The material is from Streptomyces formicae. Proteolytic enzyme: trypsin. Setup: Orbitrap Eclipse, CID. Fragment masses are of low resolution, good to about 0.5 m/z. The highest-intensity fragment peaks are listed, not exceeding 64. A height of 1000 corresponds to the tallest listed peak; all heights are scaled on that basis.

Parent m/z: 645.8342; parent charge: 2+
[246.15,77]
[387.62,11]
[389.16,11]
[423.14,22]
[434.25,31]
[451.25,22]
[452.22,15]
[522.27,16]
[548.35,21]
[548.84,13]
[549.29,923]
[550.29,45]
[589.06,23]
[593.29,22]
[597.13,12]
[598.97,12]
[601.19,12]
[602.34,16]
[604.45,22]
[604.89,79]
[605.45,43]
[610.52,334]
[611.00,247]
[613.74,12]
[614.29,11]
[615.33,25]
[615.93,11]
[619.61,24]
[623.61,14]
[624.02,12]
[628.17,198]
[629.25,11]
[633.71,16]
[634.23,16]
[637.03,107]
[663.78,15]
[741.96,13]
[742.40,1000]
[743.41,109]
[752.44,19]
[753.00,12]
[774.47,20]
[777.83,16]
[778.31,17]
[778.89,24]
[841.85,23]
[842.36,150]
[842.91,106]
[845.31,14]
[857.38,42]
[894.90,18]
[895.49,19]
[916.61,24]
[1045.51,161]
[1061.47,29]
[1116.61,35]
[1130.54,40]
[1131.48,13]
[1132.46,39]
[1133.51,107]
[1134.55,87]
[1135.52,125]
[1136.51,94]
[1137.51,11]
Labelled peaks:
  246.15 y2
  742.40 y7
  857.38 y8
  434.25 b1
  549.29 b2
  774.47 b4
  916.61 b6
  1045.51 b7
  1116.61 b8
  637.03 parent-H2O(2+)
  550.29 b2 13C
  743.41 y7 13C
Possible peptides:
- (tmtpro)-EDPQAAEAR 99%
Calculated monoisotopic mass: 1289.6536 Da
Intensity explained: 53%
Bonds covered: 6 of 8
Protein: Secreted protein (KY5_4937c, A0A291QEU5)
Neutral mass: 1289.654 Da